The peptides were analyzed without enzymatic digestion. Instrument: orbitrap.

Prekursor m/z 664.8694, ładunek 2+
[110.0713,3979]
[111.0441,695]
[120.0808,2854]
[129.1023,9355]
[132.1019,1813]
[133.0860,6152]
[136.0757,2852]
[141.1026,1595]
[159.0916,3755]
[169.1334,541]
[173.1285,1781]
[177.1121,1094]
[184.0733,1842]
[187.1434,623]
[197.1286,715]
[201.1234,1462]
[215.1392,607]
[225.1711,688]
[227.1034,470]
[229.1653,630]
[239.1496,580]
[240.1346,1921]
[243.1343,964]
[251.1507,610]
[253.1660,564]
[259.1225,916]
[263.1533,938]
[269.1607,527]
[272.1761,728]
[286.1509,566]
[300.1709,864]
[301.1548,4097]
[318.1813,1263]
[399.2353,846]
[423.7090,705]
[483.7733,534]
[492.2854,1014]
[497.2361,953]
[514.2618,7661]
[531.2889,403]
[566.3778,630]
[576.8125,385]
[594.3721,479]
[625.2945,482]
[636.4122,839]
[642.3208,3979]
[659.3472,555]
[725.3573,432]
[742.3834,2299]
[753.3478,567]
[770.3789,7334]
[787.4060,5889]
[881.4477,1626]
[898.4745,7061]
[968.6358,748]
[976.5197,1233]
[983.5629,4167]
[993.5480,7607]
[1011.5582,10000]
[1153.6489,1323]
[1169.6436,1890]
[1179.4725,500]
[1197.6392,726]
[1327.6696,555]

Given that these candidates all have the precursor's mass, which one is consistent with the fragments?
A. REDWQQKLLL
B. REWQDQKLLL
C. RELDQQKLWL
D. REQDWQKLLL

C. Matches (b and y ions) = 3 for A, 3 for B, 10 for C and 3 for D.

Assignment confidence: very high, 99%
Fragment matches: y1 = 132.1019 | imm(W) = 159.0916 | EL-28 internal = 215.1392 | EL internal = 243.1343 | b2 = 286.1509 | y2-18 = 300.1709 | y2 = 318.1813 | b3 = 399.2353 | b4-17 = 497.2361 | b4 = 514.2618 | b5-17 = 625.2945 | b5 = 642.3208 | a6 = 742.3834 | b6-17 = 753.3478 | b6 = 770.3789 | b7-17 = 881.4477 | b7 = 898.4745 | a8 = 983.5629 | b8-18 = 993.5480 | b8 = 1011.5582 | a9 = 1169.6436 | b9 = 1197.6392